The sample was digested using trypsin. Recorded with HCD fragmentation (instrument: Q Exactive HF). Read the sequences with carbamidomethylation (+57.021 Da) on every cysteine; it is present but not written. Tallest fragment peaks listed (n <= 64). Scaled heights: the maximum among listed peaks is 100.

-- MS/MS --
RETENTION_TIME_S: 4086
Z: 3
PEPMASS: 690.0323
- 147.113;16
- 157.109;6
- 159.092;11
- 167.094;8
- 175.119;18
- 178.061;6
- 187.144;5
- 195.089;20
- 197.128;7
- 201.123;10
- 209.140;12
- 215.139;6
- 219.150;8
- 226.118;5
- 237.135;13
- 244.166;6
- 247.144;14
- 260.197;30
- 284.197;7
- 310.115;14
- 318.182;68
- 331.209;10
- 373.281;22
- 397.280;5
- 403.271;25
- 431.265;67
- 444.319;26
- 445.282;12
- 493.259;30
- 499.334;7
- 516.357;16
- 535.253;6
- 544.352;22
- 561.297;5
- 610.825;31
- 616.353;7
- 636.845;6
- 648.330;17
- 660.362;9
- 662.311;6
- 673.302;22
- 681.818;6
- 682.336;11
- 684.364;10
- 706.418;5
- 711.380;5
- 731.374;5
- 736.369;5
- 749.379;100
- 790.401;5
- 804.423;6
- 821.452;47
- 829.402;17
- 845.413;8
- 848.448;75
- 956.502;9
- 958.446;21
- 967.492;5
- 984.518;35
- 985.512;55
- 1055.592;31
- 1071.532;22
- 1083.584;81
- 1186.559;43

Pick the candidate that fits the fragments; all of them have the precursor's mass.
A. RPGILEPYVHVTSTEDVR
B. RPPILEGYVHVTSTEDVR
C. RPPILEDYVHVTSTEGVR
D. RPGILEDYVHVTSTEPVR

Answer: C, RPPILEDYVHVTSTEGVR.

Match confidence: near certain, 99%
Peak labels: y1-H2O at 157.11 | y1 at 175.12 | internal VT at 201.12 | b2-NH3 at 237.14 | y3 at 331.21 | y9^2 at 493.26 | y5 at 561.30 | b10^2 at 610.83 | y6 at 648.33 | b11^2 at 660.36 | p-NH3^3 at 684.36 | b6 at 706.42 | y7-H2O at 731.37 | y7 at 749.38 | b7-NH3 at 804.42 | b7 at 821.45 | y8 at 848.45 | y17^2 at 956.50 | b8-NH3 at 967.49 | b8 at 984.52 | y9 at 985.51 | a9 at 1055.59 | b9 at 1083.58